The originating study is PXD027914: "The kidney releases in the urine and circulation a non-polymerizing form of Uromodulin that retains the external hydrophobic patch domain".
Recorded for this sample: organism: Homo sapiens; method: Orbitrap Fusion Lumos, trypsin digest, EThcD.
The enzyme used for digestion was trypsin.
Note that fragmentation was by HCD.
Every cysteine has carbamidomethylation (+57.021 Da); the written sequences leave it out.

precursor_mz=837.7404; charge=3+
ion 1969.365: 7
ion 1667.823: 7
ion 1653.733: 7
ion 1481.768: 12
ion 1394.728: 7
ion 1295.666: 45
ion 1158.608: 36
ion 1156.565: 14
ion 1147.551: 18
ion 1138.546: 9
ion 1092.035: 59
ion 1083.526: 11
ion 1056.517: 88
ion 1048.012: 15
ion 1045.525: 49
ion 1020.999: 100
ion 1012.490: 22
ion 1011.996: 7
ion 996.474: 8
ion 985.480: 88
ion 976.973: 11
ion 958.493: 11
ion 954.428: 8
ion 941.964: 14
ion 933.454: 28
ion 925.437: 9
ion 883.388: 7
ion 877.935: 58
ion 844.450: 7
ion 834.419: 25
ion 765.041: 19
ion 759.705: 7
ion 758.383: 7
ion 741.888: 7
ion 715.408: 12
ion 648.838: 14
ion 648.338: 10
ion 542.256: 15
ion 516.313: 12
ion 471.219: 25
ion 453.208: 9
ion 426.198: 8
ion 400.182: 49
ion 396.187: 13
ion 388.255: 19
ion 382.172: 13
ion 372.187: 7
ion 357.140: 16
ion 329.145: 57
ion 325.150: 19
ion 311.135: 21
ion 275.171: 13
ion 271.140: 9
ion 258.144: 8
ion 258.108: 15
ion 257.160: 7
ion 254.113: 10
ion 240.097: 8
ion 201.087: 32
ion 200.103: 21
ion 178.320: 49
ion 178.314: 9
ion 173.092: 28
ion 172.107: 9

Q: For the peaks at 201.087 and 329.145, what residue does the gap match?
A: Observed difference: 128.058. Matching residue: glutamine (Q). Residue mass: 128.059.

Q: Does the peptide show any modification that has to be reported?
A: None.

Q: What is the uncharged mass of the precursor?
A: 2510.199 Da, calculated as (m/z − 1.00728) × 3.

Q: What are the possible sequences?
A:
* AEQAAASQSGESVHLSNEAQQLQK	near certain, 99%

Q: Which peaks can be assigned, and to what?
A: [(275.171, "y2"), (388.255, "y3"), (516.313, "y4"), (715.408, "y6"), (844.450, "y7"), (958.493, "y8"), (1045.525, "y9"), (1158.608, "y10"), (1295.666, "y11"), (648.338, "y11++"), (1394.728, "y12"), (1481.768, "y13"), (1667.823, "y15"), (834.419, "y15++"), (877.935, "y16++"), (941.964, "y17++"), (985.480, "y18++"), (1020.999, "y19++"), (1056.517, "y20++"), (1092.035, "y21++"), (201.087, "b2"), (329.145, "b3"), (400.182, "b4"), (471.219, "b5"), (542.256, "b6"), (257.160, "y2-H2O"), (258.144, "y2-NH3"), (933.454, "y17-NH3++"), (976.973, "y18-NH3++"), (1011.996, "y19-H2O++"), (1012.490, "y19-NH3++"), (1048.012, "y20-NH3++"), (1083.526, "y21-NH3++"), (1147.551, "y22-NH3++"), (311.135, "b3-H2O"), (382.172, "b4-H2O"), (453.208, "b5-H2O"), (883.388, "b10-H2O"), (173.092, "a2"), (372.187, "a4"), (172.107, "int QA-CO"), (200.103, "int QA"), (240.097, "int EQ-H2O"), (258.108, "int EQ"), (271.140, "int QAA"), (648.838, "y11++ iso1")]

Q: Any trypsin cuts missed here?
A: There are none.

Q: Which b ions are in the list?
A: b2, b3, b4, b5 and b6.